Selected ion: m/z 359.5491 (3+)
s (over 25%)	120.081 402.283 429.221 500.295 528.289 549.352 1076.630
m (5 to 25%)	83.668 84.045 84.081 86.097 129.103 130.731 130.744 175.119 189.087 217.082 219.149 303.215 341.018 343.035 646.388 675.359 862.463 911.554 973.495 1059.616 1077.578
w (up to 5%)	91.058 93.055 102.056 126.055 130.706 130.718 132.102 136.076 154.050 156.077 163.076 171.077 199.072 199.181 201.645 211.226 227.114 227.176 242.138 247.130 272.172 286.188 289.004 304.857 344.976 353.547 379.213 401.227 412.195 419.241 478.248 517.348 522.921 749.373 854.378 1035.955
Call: SRQGVFVKR, almost certain
PTMs: none | Precursor mass error: +0.4 ppm | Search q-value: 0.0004 | Protein: Interferon regulatory factor 8 (IRF8, Q02556) | Position in protein: 283-291 | Residues whose order the peaks leave open: S1-G4
Fragment ions: immonium Q-NH3 (84.045), immonium K-NH3 (84.081), immonium F (120.081), y1 (175.119), y3²⁺ (201.645), b2-NH3 (227.114), y2-NH3 (286.188), y2 (303.215), parent-H2O³⁺ (353.547), a4 (401.227), y3 (402.283), b4-NH3 (412.195), b4 (429.221), a5 (500.295), b5 (528.289), y4 (549.352), b6 (675.359), parent (1076.630)

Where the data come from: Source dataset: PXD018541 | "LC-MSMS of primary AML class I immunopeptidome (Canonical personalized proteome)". Sample from Homo sapiens. Recorded for this sample: material: xenograft tumor from NSG mouse; clinical group: acute myeloid leukemia; extract: MHC class I peptides. Note that the peptides were measured with no protease digestion. Mass spectrometer: Q Exactive HF.